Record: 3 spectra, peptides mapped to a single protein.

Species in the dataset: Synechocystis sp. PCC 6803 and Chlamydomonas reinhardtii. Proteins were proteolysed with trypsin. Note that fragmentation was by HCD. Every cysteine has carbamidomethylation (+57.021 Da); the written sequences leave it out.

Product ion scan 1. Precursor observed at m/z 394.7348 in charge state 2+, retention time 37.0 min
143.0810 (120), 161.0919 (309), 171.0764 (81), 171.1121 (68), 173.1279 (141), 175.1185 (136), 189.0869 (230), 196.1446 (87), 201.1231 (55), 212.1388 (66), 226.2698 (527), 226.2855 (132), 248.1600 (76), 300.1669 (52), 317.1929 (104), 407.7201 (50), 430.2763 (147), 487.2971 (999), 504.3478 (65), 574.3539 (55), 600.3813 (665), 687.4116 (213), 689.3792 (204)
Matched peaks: y1 +R = 175.12, y3 +AA = 317.19, y4 +L = 430.28, y5 +G = 487.30, y6 +L = 600.38, y7 +S = 687.41, b2 +TS = 189.09, y3-NH3 = 300.17, b2-H2O = 171.08, a2 = 161.09, internal AA = 143.08, internal LG = 171.11, internal SL-CO = 173.13, internal SL = 201.12
Assignment: TSLGLAAR
Confidence: 99%
Also possible: none

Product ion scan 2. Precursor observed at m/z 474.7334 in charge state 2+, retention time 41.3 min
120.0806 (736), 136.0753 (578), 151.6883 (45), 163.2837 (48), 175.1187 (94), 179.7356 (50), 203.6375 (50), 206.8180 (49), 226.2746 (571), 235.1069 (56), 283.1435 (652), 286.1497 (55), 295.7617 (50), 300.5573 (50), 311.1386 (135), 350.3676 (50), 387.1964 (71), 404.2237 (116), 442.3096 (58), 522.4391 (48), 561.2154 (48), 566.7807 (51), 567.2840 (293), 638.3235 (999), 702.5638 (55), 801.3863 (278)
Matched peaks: y1 +R = 175.12, y3 +TQ = 404.22, y4 +Y = 567.28, y5 +A = 638.32, y6 +Y = 801.39, b2 +FY = 311.14, y2-NH3 = 286.15, y3-NH3 = 387.20, a2 = 283.14, internal YA = 235.11, F immonium = 120.08, Y immonium = 136.08
Assignment: FYAYTQR
Confidence: 99%
Also possible: none

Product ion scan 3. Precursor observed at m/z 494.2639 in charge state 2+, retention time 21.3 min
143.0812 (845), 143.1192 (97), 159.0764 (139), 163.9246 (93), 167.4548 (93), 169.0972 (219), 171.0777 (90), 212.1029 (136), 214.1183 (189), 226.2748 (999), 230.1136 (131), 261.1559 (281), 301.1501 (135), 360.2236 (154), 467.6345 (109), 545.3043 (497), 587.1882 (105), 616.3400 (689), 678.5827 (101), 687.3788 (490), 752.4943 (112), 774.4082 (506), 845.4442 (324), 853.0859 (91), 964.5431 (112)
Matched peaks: y3 +GGK = 261.16, y4 +V = 360.22, y6 +GQ = 545.30, y7 +A = 616.34, y8 +A = 687.38, y9 +S = 774.41, y10 +A = 845.44, b2 +AA = 143.08, b3 +A = 214.12, b4 +S = 301.15, internal AS = 159.08, internal AAS-H2O = 212.10, internal AAS = 230.11
Assignment: AAASAAGQVGGK
Confidence: 99%
Also possible: none

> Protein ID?
AAA+ ATPase domain-containing protein (CHLRE_13g568400v5, A0A2K3CZG9, Chlamydomonas reinhardtii).

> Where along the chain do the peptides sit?
FYAYTQR (89-95), TSLGLAAR (678-685), AAASAAGQVGGK (686-697).

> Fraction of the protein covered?
Residues covered: 27; residues in the protein: 702; coverage: 4%.